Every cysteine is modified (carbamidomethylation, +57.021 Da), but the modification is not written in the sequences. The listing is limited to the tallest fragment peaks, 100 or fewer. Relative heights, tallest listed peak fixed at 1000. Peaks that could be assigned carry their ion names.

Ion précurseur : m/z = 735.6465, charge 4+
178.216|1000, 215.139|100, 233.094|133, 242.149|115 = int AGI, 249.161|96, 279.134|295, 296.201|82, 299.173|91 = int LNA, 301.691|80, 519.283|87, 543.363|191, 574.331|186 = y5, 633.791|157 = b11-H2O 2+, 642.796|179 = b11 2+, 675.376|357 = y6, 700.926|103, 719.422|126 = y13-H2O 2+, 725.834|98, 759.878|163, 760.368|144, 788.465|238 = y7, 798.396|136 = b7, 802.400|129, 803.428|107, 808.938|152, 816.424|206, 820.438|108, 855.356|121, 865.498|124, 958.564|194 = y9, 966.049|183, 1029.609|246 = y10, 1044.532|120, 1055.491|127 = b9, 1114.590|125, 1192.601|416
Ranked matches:
* TAIHEVM[Oxidation]EQQTISIAK[GG]AGILTTLNAR [0.90]
Modifications: oxidation on M7 and a diglycine remnant of ubiquitin on K16
Formula: C125H215N37O42S
Precursor mass error: +0.8 ppm
Intensity explained: 33%
Backbone bonds with an ion: 8 of 25
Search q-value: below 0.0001
Protein match: DNA replication licensing factor MCM7 (MCM7, P33993)
Taxon: Homo sapiens
Neutral mass: 2938.557 Da
Order not fixed by the main ion series: T1-M7, E8-Q9, Q10-T11, I12-K16, G18-I19, T22-R26

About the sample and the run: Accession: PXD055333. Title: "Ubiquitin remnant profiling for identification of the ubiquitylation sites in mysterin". The sample originates from Homo sapiens. Conditions of this sample: strain: HEK293T; material: cells; genotype: mysterin RING finger mutant (H4014N) overexpression; extract: K-ε-GG ubiquitin remnant peptide enrichment. Protein digestion was performed with trypsin. How were the spectra acquired? On Orbitrap Fusion Lumos, using HCD.